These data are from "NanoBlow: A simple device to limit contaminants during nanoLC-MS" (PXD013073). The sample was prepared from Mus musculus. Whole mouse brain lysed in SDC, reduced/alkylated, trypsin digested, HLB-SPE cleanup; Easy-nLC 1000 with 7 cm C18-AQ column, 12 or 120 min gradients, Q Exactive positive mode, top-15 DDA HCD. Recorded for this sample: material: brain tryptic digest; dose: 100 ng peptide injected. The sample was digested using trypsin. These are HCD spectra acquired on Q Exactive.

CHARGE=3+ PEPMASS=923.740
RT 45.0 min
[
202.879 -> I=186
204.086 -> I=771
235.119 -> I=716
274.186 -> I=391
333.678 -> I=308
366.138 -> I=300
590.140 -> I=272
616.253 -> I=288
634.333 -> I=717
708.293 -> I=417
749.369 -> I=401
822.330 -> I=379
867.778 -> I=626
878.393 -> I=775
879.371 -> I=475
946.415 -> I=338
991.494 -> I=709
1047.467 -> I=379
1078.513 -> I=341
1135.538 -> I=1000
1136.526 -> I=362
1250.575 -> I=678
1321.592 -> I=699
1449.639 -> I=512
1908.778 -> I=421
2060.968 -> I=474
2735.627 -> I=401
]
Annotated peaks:
y2 +VR	274.186
y5 +SC(cam)I	634.333
y6 +D	749.369
y7 +E	878.393
y8 +L	991.494
y9 +S	1078.513
y10 +G	1135.538
y11 +D	1250.575
y12 +A	1321.592
y13 +Q	1449.639
b2 +HP	235.119
b7	708.293
b8 +N	822.330
b9 +G	879.371
b11 +PA	1047.467
b20++	946.415
Hits: {"HPSDEAANGPASGEQADGSLEDSC(cam)IVR": 0.99}
Modified residues: carbamidomethylation on C24; Molecular formula: C110H173N35O47S; Calculated mass: 2768.1944 Da; Backbone bonds with an ion: 15 of 26; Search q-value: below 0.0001